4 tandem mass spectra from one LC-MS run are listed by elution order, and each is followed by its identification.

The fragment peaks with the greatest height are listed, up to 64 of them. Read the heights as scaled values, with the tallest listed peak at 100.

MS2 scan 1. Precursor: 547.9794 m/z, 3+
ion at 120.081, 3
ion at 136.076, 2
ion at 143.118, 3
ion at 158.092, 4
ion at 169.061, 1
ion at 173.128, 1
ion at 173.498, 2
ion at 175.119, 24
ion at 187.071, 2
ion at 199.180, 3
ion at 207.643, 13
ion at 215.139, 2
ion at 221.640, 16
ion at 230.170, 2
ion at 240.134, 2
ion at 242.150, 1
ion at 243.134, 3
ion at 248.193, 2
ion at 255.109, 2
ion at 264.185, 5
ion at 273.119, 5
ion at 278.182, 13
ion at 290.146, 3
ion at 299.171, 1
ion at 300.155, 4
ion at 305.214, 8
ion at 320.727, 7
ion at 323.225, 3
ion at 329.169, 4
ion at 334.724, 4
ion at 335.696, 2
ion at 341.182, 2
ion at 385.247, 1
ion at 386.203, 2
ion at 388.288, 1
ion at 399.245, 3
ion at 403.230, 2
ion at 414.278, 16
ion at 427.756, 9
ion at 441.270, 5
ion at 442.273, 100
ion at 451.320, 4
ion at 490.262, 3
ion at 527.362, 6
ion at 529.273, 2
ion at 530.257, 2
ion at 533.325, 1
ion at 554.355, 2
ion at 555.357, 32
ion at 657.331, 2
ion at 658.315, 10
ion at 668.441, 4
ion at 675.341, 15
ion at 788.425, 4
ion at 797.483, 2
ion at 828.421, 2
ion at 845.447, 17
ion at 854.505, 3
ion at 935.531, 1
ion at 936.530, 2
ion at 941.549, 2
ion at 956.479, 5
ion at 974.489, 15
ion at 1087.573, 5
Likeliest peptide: [TMTpro]-HIIEGLQGSLDR
Estimated confidence: high, 99%
Elemental formula: C65[13C]7H121N19[15N]2O22
Explained intensity: 83%
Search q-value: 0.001
Protein: Voltage-gated potassium channel subunit beta-3 (Kcnab3, Q63494)
Protein positions: 176-187
Precursor neutral mass: 1640.916 Da
Ions assigned:
ion at 120.081, 3 <?>
ion at 136.076, 2 <?>
ion at 143.118, 3 <?>
ion at 158.092, 4 <y1-NH3>
ion at 169.061, 1 <internal EG-H2O>
ion at 173.128, 1 <?>
ion at 173.498, 2 <?>
ion at 175.119, 24 <y1>
ion at 187.071, 2 <internal EG>
ion at 199.180, 3 <?>
ion at 207.643, 13 <?>
ion at 215.139, 2 <internal IE-CO>
ion at 221.640, 16 <b1++>
ion at 230.170, 2 <?>
ion at 240.134, 2 <?>
ion at 242.150, 1 <internal LQ>
ion at 243.134, 3 <internal IE>
ion at 248.193, 2 <?>
ion at 255.109, 2 <?>
ion at 264.185, 5 <?>
ion at 273.119, 5 <y2-NH3>
ion at 278.182, 13 <b2++>
ion at 290.146, 3 <y2>
ion at 299.171, 1 <internal GLQ>
ion at 300.155, 4 <internal IEG>
ion at 305.214, 8 <whole tag>
ion at 320.727, 7 <?>
ion at 323.225, 3 <?>
ion at 329.169, 4 <y6-H2O++>
ion at 334.724, 4 <b3++>
ion at 335.696, 2 <?>
ion at 341.182, 2 <?>
ion at 385.247, 1 <?>
ion at 386.203, 2 <y3-NH3>
ion at 388.288, 1 <?>
ion at 399.245, 3 <b4++>
ion at 403.230, 2 <y3>
ion at 414.278, 16 <a1>
ion at 427.756, 9 <b5++>
ion at 441.270, 5 <?>
ion at 442.273, 100 <b1>
ion at 451.320, 4 <?>
ion at 490.262, 3 <y4>
ion at 527.362, 6 <a2>
ion at 529.273, 2 <y5-H2O>
ion at 530.257, 2 <y5-NH3>
ion at 533.325, 1 <?>
ion at 554.355, 2 <?>
ion at 555.357, 32 <b2>
ion at 657.331, 2 <y6-H2O>
ion at 658.315, 10 <y6-NH3>
ion at 668.441, 4 <b3>
ion at 675.341, 15 <y6>
ion at 788.425, 4 <y7>
ion at 797.483, 2 <b4>
ion at 828.421, 2 <y8-NH3>
ion at 845.447, 17 <y8>
ion at 854.505, 3 <b5>
ion at 935.531, 1 <?>
ion at 936.530, 2 <?>
ion at 941.549, 2 <?>
ion at 956.479, 5 <y9-H2O>
ion at 974.489, 15 <y9>
ion at 1087.573, 5 <y10>

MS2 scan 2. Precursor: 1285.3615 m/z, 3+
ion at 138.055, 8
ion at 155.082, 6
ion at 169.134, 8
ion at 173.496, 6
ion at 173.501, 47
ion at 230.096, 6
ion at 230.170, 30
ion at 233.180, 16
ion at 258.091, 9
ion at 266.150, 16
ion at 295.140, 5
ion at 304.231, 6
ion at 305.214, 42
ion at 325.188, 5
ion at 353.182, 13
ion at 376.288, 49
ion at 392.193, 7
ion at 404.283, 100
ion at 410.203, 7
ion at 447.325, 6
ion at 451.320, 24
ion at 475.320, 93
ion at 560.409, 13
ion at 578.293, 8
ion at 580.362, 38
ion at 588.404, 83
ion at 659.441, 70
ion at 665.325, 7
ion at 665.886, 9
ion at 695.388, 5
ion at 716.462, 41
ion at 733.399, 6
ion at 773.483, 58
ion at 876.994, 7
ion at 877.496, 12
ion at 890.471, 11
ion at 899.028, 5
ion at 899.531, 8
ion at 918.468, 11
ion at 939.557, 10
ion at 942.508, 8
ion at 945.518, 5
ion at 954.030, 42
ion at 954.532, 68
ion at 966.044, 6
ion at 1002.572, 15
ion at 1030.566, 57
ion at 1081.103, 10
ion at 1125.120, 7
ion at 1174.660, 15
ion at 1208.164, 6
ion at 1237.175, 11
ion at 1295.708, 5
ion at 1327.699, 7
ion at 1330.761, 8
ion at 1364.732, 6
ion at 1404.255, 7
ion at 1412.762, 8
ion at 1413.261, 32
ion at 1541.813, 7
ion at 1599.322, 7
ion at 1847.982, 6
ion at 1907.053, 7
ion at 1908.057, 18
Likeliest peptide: [TMTpro]-VALAGGPC[Carbamidomethyl]PPASGPASGPVPGPPVERPPLATDEK[TMTpro]
Estimated confidence: fairly high, 90%
Elemental formula: C159[13C]14H279N41[15N]4O51S
Explained intensity: 75%
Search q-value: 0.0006
Protein: F-box/LRR-repeat protein 16 (Fbxl16, Q5MJ12)
Protein positions: 67-100
Precursor neutral mass: 3853.063 Da
Ions assigned:
ion at 138.055, 8 <?>
ion at 155.082, 6 <internal GP>
ion at 169.134, 8 <?>
ion at 173.496, 6 <?>
ion at 173.501, 47 <?>
ion at 230.096, 6 <internal PC[Carbamidomethyl]-CO>
ion at 230.170, 30 <?>
ion at 233.180, 16 <?>
ion at 258.091, 9 <internal PC[Carbamidomethyl]>
ion at 266.150, 16 <internal PPA>
ion at 295.140, 5 <?>
ion at 304.231, 6 <?>
ion at 305.214, 42 <whole tag>
ion at 325.188, 5 <?>
ion at 353.182, 13 <internal PPAS>
ion at 376.288, 49 <a1>
ion at 392.193, 7 <?>
ion at 404.283, 100 <b1>
ion at 410.203, 7 <internal PPASG>
ion at 447.325, 6 <a2>
ion at 451.320, 24 <y1>
ion at 475.320, 93 <b2>
ion at 560.409, 13 <a3>
ion at 578.293, 8 <?>
ion at 580.362, 38 <y2>
ion at 588.404, 83 <b3>
ion at 659.441, 70 <b4>
ion at 665.325, 7 <?>
ion at 665.886, 9 <y9++>
ion at 695.388, 5 <y3>
ion at 716.462, 41 <b5>
ion at 733.399, 6 <?>
ion at 773.483, 58 <b6>
ion at 876.994, 7 <y13++>
ion at 877.496, 12 <y13++ isotope>
ion at 890.471, 11 <?>
ion at 899.028, 5 <?>
ion at 899.531, 8 <?>
ion at 918.468, 11 <?>
ion at 939.557, 10 <?>
ion at 942.508, 8 <?>
ion at 945.518, 5 <y15-NH3++>
ion at 954.030, 42 <y15++>
ion at 954.532, 68 <y15++ isotope>
ion at 966.044, 6 <?>
ion at 1002.572, 15 <a8>
ion at 1030.566, 57 <b8>
ion at 1081.103, 10 <?>
ion at 1125.120, 7 <?>
ion at 1174.660, 15 <y8>
ion at 1208.164, 6 <y21++>
ion at 1237.175, 11 <?>
ion at 1295.708, 5 <b11>
ion at 1327.699, 7 <?>
ion at 1330.761, 8 <y9>
ion at 1364.732, 6 <b12-H2O>
ion at 1404.255, 7 <y26-NH3++>
ion at 1412.762, 8 <y26++>
ion at 1413.261, 32 <?>
ion at 1541.813, 7 <?>
ion at 1599.322, 7 <?>
ion at 1847.982, 6 <?>
ion at 1907.053, 7 <y15>
ion at 1908.057, 18 <?>

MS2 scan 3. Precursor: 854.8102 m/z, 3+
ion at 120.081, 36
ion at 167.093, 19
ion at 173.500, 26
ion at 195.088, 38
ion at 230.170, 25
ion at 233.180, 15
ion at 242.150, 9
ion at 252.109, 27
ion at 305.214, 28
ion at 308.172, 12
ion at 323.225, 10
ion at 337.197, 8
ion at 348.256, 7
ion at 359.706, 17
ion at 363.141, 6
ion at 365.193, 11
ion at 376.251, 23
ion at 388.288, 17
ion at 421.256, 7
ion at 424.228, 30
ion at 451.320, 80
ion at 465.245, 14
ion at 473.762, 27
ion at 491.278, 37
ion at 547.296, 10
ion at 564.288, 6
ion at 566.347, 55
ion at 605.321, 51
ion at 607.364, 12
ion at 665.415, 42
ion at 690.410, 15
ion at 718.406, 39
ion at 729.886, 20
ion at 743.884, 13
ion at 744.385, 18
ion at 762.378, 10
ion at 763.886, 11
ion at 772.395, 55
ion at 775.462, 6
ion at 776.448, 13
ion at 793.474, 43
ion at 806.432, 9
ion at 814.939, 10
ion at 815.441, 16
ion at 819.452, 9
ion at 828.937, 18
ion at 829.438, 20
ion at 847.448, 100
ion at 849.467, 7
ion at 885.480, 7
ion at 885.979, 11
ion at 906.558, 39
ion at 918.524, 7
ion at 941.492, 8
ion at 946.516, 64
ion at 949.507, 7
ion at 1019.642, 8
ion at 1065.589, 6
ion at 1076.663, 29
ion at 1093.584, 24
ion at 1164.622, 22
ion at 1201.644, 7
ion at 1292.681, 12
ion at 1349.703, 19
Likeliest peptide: [TMTpro]-ADNIEVFAQGHGIIQVDK[TMTpro]
Estimated confidence: high, 99%
Elemental formula: C102[13C]14H186N26[15N]4O34
Explained intensity: 79%
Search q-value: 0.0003
Protein: Tripeptidyl-peptidase 2 (Tpp2, Q64560)
Protein positions: 489-506
Precursor neutral mass: 2561.409 Da
Ions assigned:
ion at 120.081, 36 <immonium F>
ion at 167.093, 19 <internal GH-CO>
ion at 173.500, 26 <?>
ion at 195.088, 38 <internal GH>
ion at 230.170, 25 <?>
ion at 233.180, 15 <?>
ion at 242.150, 9 <internal IQ>
ion at 252.109, 27 <internal GHG>
ion at 305.214, 28 <whole tag>
ion at 308.172, 12 <internal HGI>
ion at 323.225, 10 <?>
ion at 337.197, 8 <?>
ion at 348.256, 7 <a1>
ion at 359.706, 17 <?>
ion at 363.141, 6 <?>
ion at 365.193, 11 <internal GHGI>
ion at 376.251, 23 <b1>
ion at 388.288, 17 <?>
ion at 421.256, 7 <internal HGII>
ion at 424.228, 30 <?>
ion at 451.320, 80 <y1>
ion at 465.245, 14 <?>
ion at 473.762, 27 <?>
ion at 491.278, 37 <b2>
ion at 547.296, 10 <?>
ion at 564.288, 6 <?>
ion at 566.347, 55 <y2>
ion at 605.321, 51 <b3>
ion at 607.364, 12 <y8++>
ion at 665.415, 42 <y3>
ion at 690.410, 15 <a4>
ion at 718.406, 39 <b4>
ion at 729.886, 20 <?>
ion at 743.884, 13 <b11++>
ion at 744.385, 18 <b11++ isotope>
ion at 762.378, 10 <?>
ion at 763.886, 11 <b12-NH3++>
ion at 772.395, 55 <b12++>
ion at 775.462, 6 <y4-H2O>
ion at 776.448, 13 <y4-NH3>
ion at 793.474, 43 <y4>
ion at 806.432, 9 <?>
ion at 814.939, 10 <?>
ion at 815.441, 16 <?>
ion at 819.452, 9 <a5>
ion at 828.937, 18 <b13++>
ion at 829.438, 20 <b5-H2O>
ion at 847.448, 100 <b5>
ion at 849.467, 7 <?>
ion at 885.480, 7 <b14++>
ion at 885.979, 11 <b14++ isotope>
ion at 906.558, 39 <y5>
ion at 918.524, 7 <a6>
ion at 941.492, 8 <?>
ion at 946.516, 64 <b6>
ion at 949.507, 7 <b15++>
ion at 1019.642, 8 <y6>
ion at 1065.589, 6 <a7>
ion at 1076.663, 29 <y7>
ion at 1093.584, 24 <b7>
ion at 1164.622, 22 <b8>
ion at 1201.644, 7 <?>
ion at 1292.681, 12 <b9>
ion at 1349.703, 19 <b10>

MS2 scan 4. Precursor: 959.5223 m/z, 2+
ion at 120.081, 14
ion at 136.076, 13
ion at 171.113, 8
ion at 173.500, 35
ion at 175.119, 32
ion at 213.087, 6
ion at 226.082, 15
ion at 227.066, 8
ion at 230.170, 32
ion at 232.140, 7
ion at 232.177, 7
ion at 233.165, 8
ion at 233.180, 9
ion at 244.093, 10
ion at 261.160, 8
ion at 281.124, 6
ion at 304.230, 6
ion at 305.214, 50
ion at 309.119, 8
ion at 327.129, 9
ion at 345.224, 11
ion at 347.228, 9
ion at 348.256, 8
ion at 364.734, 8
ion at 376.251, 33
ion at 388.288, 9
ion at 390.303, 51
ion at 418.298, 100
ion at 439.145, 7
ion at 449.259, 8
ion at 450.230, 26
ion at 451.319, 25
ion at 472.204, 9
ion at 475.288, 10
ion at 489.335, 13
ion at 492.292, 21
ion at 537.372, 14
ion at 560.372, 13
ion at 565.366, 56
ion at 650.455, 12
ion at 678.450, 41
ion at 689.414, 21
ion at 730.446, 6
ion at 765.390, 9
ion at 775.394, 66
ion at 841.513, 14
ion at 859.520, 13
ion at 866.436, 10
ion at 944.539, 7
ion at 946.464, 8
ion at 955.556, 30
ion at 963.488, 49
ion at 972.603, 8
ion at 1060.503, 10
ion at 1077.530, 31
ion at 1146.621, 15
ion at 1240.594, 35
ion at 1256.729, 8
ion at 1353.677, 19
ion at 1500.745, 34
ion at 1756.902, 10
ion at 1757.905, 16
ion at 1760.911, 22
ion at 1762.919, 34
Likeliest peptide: [TMTpro]-LFIYNPTSGEFLGR
Estimated confidence: high, 99%
Elemental formula: C84[13C]7H137N19[15N]2O24
Explained intensity: 56%
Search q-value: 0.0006
Precursor neutral mass: 1917.030 Da
Ions assigned:
ion at 120.081, 14 <immonium F>
ion at 136.076, 13 <immonium Y>
ion at 171.113, 8 <internal LG>
ion at 173.500, 35 <?>
ion at 175.119, 32 <y1>
ion at 213.087, 6 <?>
ion at 226.082, 15 <?>
ion at 227.066, 8 <?>
ion at 230.170, 32 <?>
ion at 232.140, 7 <y2>
ion at 232.177, 7 <?>
ion at 233.165, 8 <internal FI-CO>
ion at 233.180, 9 <?>
ion at 244.093, 10 <?>
ion at 261.160, 8 <internal FI>
ion at 281.124, 6 <?>
ion at 304.230, 6 <?>
ion at 305.214, 50 <whole tag>
ion at 309.119, 8 <?>
ion at 327.129, 9 <?>
ion at 345.224, 11 <y3>
ion at 347.228, 9 <?>
ion at 348.256, 8 <?>
ion at 364.734, 8 <?>
ion at 376.251, 33 <?>
ion at 388.288, 9 <?>
ion at 390.303, 51 <a1>
ion at 418.298, 100 <b1>
ion at 439.145, 7 <?>
ion at 449.259, 8 <?>
ion at 450.230, 26 <?>
ion at 451.319, 25 <?>
ion at 472.204, 9 <internal PTSGE>
ion at 475.288, 10 <?>
ion at 489.335, 13 <?>
ion at 492.292, 21 <y4>
ion at 537.372, 14 <a2>
ion at 560.372, 13 <?>
ion at 565.366, 56 <b2>
ion at 650.455, 12 <a3>
ion at 678.450, 41 <b3>
ion at 689.414, 21 <?>
ion at 730.446, 6 <?>
ion at 765.390, 9 <y7>
ion at 775.394, 66 <?>
ion at 841.513, 14 <b4>
ion at 859.520, 13 <?>
ion at 866.436, 10 <y8>
ion at 944.539, 7 <?>
ion at 946.464, 8 <y9-NH3>
ion at 955.556, 30 <b5>
ion at 963.488, 49 <y9>
ion at 972.603, 8 <?>
ion at 1060.503, 10 <y10-NH3>
ion at 1077.530, 31 <y10>
ion at 1146.621, 15 <?>
ion at 1240.594, 35 <y11>
ion at 1256.729, 8 <?>
ion at 1353.677, 19 <y12>
ion at 1500.745, 34 <y13>
ion at 1756.902, 10 <?>
ion at 1757.905, 16 <?>
ion at 1760.911, 22 <?>
ion at 1762.919, 34 <?>

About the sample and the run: Taxon: Rattus norvegicus. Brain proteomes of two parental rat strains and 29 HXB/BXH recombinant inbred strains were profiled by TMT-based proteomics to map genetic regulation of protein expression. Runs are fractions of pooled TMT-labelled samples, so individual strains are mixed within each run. Experimental condition: material: whole brain. The enzyme used for digestion was trypsin. Acquisition details: instrument Orbitrap Fusion, fragmentation HCD.